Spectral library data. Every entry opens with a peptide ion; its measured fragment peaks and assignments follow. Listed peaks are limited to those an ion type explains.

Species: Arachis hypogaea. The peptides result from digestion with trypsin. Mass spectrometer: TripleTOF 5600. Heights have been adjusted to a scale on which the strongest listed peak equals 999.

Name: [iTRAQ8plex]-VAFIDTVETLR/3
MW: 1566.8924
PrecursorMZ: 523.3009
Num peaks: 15
158.094 106 y1-NH3
376.285 114 a1
389.251 192 y3
404.277 999 b1
447.325 124 a2
475.316 865 b2
501.267 67 y4-NH3
518.291 278 y4
617.352 105 y5
622.389 336 b3
718.398 86 y6
815.432 76 y7-H2O
816.406 76 y7-NH3
833.432 144 y7
850.500 66 b5
Assignment confidence: 99%

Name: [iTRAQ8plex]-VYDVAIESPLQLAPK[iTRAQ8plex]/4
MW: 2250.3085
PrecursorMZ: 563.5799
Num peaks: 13
101.072 103 Q immonium
136.076 434 Y immonium
339.204 344 int(PLQ)
376.290 146 a1
404.279 834 b1
451.314 327 y1
548.372 966 y2
567.351 119 b2
619.398 94 y3
682.377 999 b3
781.427 215 b4
852.477 335 b5
965.557 103 b6
Assignment confidence: 99%

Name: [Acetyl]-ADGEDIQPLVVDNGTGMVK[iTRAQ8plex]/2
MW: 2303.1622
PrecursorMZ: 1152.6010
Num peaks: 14
286.107 119 b3
339.201 84 int(IQP)
415.142 153 b4
417.123 999 int(DGED)
451.324 166 y1
512.163 77 b5-H2O
530.181 434 b5
550.379 93 y2
643.253 494 b6
681.431 68 y3
738.453 77 y4
822.948 102 y13-NH3^2
839.480 81 y5
896.517 401 y6
Assignment confidence: 95%

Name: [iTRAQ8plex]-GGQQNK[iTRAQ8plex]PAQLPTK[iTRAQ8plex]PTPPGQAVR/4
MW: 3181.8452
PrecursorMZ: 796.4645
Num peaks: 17
175.119 213 y1
305.212 174 cleaved tag
362.235 261 b1
530.308 100 y5
547.310 189 b3
695.399 144 b8^2
707.393 424 y7-NH3
724.405 763 y7
759.430 134 b9^2
761.420 110 a5
789.403 252 b5
922.501 999 y9
981.593 99 y16^2
1221.721 386 b6
1552.912 251 y12
1591.915 630 precursor^2
1630.936 173 b10
Assignment confidence: 99%